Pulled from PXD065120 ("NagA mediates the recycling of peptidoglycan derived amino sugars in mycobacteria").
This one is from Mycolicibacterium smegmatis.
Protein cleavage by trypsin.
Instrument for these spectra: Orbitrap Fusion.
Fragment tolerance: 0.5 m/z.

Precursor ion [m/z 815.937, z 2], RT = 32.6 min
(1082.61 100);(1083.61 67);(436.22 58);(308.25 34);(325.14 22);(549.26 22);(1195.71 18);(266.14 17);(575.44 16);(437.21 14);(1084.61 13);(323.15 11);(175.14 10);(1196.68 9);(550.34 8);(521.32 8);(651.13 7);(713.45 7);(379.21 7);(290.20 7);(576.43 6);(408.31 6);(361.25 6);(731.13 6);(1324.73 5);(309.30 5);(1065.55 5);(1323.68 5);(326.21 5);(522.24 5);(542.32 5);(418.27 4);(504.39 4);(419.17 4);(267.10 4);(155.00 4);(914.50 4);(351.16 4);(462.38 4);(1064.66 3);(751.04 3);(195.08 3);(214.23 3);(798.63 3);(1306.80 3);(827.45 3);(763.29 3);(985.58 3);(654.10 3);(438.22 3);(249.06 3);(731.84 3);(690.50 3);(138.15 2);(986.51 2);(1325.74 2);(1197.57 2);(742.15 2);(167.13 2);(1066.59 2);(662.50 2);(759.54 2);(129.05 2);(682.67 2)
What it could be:
  LGHQIPASHDLSSLR [secure, 99%]
Mods: none
Formula: C70H115N23O22
Calculated mass: 1629.8587 Da
Matched intensity: 71%
Taxon: Mycolicibacterium smegmatis
Measured neutral mass: 1629.859 Da
Order taken from the database: S12-L14
Peaks accounted for:
(1082.61 100) = y10;(1083.61 67) = y10 13C;(436.22 58) = b4;(308.25 34) = b3;(325.14 22) = unknown;(549.26 22) = b5;(1195.71 18) = y11;(266.14 17) = unknown;(575.44 16) = y5;(437.21 14) = b4 13C;(1084.61 13) = unknown;(323.15 11) = unknown;(175.14 10) = y1;(1196.68 9) = y11 13C;(550.34 8) = b5 13C;(521.32 8) = a5;(651.13 7) = unknown;(713.45 7) = unknown;(379.21 7) = unknown;(290.20 7) = b3-H2O;(576.43 6) = y5 13C;(408.31 6) = a4;(361.25 6) = unknown;(731.13 6) = y13++;(1324.73 5) = unknown;(309.30 5) = unknown;(1065.55 5) = y10-NH3;(1323.68 5) = y12;(326.21 5) = unknown;(522.24 5) = unknown;(542.32 5) = unknown;(418.27 4) = b4-H2O;(504.39 4) = unknown;(419.17 4) = unknown;(267.10 4) = unknown;(155.00 4) = unknown;(914.50 4) = y8;(351.16 4) = unknown;(462.38 4) = y4;(1064.66 3) = y10-H2O;(751.04 3) = unknown;(195.08 3) = unknown;(214.23 3) = unknown;(798.63 3) = unknown;(1306.80 3) = y12-NH3;(827.45 3) = y7;(763.29 3) = unknown;(985.58 3) = y9;(654.10 3) = unknown;(438.22 3) = unknown;(249.06 3) = unknown;(731.84 3) = unknown;(690.50 3) = y6;(138.15 2) = unknown;(986.51 2) = y9 13C;(1325.74 2) = unknown;(1197.57 2) = unknown;(742.15 2) = unknown;(167.13 2) = unknown;(1066.59 2) = y10-NH3 13C;(662.50 2) = y12++;(759.54 2) = y14++;(129.05 2) = unknown;(682.67 2) = unknown